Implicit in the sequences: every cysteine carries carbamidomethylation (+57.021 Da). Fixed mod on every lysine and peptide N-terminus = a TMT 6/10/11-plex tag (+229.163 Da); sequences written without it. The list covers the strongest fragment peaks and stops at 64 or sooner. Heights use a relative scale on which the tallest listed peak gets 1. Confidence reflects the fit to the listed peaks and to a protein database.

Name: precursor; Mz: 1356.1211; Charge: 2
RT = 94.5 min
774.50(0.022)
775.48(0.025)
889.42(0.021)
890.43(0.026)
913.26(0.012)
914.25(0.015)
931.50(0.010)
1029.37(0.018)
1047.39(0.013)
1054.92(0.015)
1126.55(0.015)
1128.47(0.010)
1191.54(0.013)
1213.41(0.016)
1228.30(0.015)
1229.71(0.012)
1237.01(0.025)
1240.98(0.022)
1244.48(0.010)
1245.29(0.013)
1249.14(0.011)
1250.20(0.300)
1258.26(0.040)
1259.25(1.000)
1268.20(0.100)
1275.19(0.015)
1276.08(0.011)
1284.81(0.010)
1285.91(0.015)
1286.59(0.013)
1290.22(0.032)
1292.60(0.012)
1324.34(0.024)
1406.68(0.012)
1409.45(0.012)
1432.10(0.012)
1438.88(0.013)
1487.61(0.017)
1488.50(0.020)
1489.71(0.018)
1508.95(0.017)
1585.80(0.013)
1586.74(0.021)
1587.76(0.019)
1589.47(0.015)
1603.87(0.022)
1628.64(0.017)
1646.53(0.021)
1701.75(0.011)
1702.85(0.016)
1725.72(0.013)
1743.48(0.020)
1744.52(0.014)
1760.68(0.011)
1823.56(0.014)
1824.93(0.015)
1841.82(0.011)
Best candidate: RGTGQS[+79.9663]DDS[+79.9663]DIWDDTALIK, probability 0.50 / RGT[+79.9663]GQSDDS[+79.9663]DIWDDTALIK, probability 0.20 / RGTGQS[+79.9663]DDSDIWDDT[+79.9663]ALIK, probability 0.10 / RGT[+79.9663]GQSDDSDIWDDT[+79.9663]ALIK, probability 0.05 / something else, probability 0.15
Same sequence; the site is what is uncertain.
Measured neutral mass: 2710.228 Da
Annotation for the first candidate:
774.50(0.022) = y5
775.48(0.025) = unassigned
889.42(0.021) = y6
890.43(0.026) = unassigned
913.26(0.012) = unassigned
914.25(0.015) = unassigned
931.50(0.010) = unassigned
1029.37(0.018) = unassigned
1047.39(0.013) = unassigned
1054.92(0.015) = unassigned
1126.55(0.015) = unassigned
1128.47(0.010) = unassigned
1191.54(0.013) = unassigned
1213.41(0.016) = unassigned
1228.30(0.015) = unassigned
1229.71(0.012) = unassigned
1237.01(0.025) = unassigned
1240.98(0.022) = unassigned
1244.48(0.010) = unassigned
1245.29(0.013) = unassigned
1249.14(0.011) = unassigned
1250.20(0.300) = unassigned
1258.26(0.040) = unassigned
1259.25(1.000) = unassigned
1268.20(0.100) = unassigned
1275.19(0.015) = unassigned
1276.08(0.011) = unassigned
1284.81(0.010) = unassigned
1285.91(0.015) = unassigned
1286.59(0.013) = unassigned
1290.22(0.032) = unassigned
1292.60(0.012) = unassigned
1324.34(0.024) = unassigned
1406.68(0.012) = unassigned
1409.45(0.012) = unassigned
1432.10(0.012) = unassigned
1438.88(0.013) = unassigned
1487.61(0.017) = unassigned
1488.50(0.020) = unassigned
1489.71(0.018) = unassigned
1508.95(0.017) = unassigned
1585.80(0.013) = unassigned
1586.74(0.021) = unassigned
1587.76(0.019) = unassigned
1589.47(0.015) = unassigned
1603.87(0.022) = unassigned
1628.64(0.017) = unassigned
1646.53(0.021) = unassigned
1701.75(0.011) = unassigned
1702.85(0.016) = unassigned
1725.72(0.013) = unassigned
1743.48(0.020) = unassigned
1744.52(0.014) = unassigned
1760.68(0.011) = unassigned
1823.56(0.014) = unassigned
1824.93(0.015) = unassigned
1841.82(0.011) = unassigned

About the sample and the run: organism=Homo sapiens. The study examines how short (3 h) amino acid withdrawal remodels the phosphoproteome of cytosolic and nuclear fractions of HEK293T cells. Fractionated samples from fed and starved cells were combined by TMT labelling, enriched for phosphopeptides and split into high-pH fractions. The protease here was trypsin. Which instrument and fragmentation? Orbitrap Fusion Lumos and CID. MS2 resolution: low (0.5 m/z tolerance).